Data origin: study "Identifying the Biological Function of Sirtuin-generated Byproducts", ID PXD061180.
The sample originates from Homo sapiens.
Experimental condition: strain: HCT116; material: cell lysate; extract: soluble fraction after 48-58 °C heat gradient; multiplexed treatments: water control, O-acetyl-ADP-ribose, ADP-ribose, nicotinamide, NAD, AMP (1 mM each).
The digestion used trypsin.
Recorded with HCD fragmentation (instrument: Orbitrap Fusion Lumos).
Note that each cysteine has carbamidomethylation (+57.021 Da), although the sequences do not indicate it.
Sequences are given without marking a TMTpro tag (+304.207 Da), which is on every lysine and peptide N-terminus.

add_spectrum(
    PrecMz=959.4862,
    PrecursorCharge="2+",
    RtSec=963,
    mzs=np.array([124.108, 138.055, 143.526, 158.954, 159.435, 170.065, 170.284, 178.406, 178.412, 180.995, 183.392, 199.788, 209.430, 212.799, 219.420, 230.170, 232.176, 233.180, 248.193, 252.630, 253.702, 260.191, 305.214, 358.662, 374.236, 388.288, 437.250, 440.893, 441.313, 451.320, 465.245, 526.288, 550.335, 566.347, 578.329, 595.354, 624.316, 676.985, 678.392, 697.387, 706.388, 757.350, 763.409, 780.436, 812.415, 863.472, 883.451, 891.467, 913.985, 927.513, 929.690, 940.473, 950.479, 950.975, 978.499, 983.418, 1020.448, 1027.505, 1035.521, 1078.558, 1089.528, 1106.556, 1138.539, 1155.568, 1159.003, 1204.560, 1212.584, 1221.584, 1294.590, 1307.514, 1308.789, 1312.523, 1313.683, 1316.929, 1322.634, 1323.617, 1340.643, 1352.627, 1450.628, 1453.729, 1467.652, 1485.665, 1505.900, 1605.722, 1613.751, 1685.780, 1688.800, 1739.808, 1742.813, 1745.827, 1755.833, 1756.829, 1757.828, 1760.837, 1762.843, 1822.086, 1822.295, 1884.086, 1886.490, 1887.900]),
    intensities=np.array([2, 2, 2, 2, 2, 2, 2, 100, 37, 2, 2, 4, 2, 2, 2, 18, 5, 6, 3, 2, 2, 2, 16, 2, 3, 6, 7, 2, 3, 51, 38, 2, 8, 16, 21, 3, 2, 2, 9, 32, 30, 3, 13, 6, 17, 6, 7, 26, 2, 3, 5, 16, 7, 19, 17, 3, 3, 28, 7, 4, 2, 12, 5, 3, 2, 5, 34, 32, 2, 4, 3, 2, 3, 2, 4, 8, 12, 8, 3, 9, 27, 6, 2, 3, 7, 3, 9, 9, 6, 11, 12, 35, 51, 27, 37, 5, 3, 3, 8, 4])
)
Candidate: CLQGQSGADMDK
Confidence in the match: 99%
Modifications: only the fixed ones
Precursor mass error: -0.1 ppm
Explained intensity: 52%
Bond coverage: 11 of 11
Order not fixed by the main ion series: none
Marked peaks:
451.320: y1
465.245: b1
1212.584: y9
697.387: y3
1221.584: b9
706.388: b3
1027.505: y7
1467.652: b11
891.467: b5
578.329: b2
950.975: prec-NH3^2
978.499: b6
812.415: y4
940.473: y6
305.214: cleaved tag
566.347: y2
763.409: b4
1340.643: y10
1106.556: b8
678.392: a3
1453.729: y11
1352.627: b10
1323.617: y10-NH3
550.335: a2
437.250: a1
950.479: prec-H2O^2
883.451: y5
1035.521: b7
863.472: a5
1204.560: b9-NH3
1138.539: y8-NH3
1322.634: y10-H2O
1078.558: a8
1155.568: y8
1450.628: b11-NH3
1089.528: b8-NH3